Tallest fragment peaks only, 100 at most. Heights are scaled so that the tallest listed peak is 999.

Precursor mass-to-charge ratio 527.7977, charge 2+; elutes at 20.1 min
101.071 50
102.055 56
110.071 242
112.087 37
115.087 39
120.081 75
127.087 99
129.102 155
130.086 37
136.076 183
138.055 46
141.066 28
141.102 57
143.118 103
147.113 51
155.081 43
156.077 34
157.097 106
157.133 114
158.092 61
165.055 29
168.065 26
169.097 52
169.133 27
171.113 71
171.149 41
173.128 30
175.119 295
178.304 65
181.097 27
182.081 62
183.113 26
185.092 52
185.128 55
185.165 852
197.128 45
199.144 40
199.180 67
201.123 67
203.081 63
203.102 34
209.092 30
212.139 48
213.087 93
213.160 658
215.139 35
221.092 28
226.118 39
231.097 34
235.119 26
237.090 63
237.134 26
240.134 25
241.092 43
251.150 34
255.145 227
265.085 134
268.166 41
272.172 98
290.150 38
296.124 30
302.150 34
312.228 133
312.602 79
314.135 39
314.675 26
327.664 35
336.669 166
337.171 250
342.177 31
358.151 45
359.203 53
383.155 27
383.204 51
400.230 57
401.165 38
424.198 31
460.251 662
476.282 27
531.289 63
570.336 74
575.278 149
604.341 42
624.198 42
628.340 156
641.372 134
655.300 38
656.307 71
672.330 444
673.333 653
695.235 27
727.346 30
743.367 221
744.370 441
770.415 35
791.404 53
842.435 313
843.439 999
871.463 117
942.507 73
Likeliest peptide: LVVAPDTSPR
Chance of being right: 0.99
Elemental formula: C46H79N13O15
Cleavages seen: 8 of 9
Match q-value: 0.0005
Protein: S-formylglutathione hydrolase (O3P69_008535, A0AAW0SKI5)
Location: 109-118
Protein's organism: Scylla paramamosain
Measured neutral mass: 1053.581 Da
Order not shown by the fragments: L1-V2
Peaks accounted for: 112.09 is Imm-R-NH3 | 158.09 is y1-NH3 | 175.12 is y1 | 185.17 is a2 | 213.16 is b2 | 255.15 is y2-NH3 | 268.17 is internal VAP | 272.17 is y2 | 296.12 is internal PDT-H2O | 312.23 is b3 | 314.14 is internal PDT | 327.66 is y6-H2O^2+ | 336.67 is y6^2+ | 342.18 is y3-NH3 | 359.20 is y3 | 401.17 is internal PDTS | 460.25 is y4 | 575.28 is y5 | 655.30 is y6-NH3 | 672.33 is y6 | 743.37 is y7 | 842.44 is y8

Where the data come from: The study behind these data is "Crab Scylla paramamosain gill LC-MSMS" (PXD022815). Sample source (organism): Scylla paramamosain. Digestion enzyme: trypsin. Instrument and fragmentation method: Orbitrap Fusion Lumos, HCD.